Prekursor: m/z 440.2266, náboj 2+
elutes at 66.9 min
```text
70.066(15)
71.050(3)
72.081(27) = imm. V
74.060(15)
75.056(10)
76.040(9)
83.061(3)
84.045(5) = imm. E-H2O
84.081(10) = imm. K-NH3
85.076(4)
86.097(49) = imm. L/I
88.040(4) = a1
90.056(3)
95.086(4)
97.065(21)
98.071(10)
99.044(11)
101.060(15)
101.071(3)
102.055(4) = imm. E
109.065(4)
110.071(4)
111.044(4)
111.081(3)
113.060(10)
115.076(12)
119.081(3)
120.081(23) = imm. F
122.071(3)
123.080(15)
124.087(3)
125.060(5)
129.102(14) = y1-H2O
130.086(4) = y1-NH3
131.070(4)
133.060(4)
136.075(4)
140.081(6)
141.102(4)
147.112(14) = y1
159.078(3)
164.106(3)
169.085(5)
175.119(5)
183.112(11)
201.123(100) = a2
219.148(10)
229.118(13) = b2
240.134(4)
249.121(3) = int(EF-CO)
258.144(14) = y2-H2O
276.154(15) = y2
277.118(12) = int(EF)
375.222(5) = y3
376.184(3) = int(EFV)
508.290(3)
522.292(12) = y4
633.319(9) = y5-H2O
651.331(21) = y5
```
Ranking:
1) DLEFVEK	firm, 98%
Mods: none
Elemental formula: C40H62N8O14
Calculated mass: 878.4385 Da
Precursor error: +0.1 ppm
Intensity explained: 58%
From protein: Obg-like ATPase 1 (CHLRE_02g083600v5, A8I882)
Precursor neutral mass: 878.439 Da
Residues the ladder does not order: D1-L2

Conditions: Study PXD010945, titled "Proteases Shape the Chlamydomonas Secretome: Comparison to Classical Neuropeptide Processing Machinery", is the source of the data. The sample was taken from Chlamydomonas reinhardtii. Experimental condition: material: soluble secretome of mating gametes; extract: SDS-PAGE gel slice, tryptic digest. Protein digestion was performed with trypsin. The mass spectrometer was Orbitrap Fusion.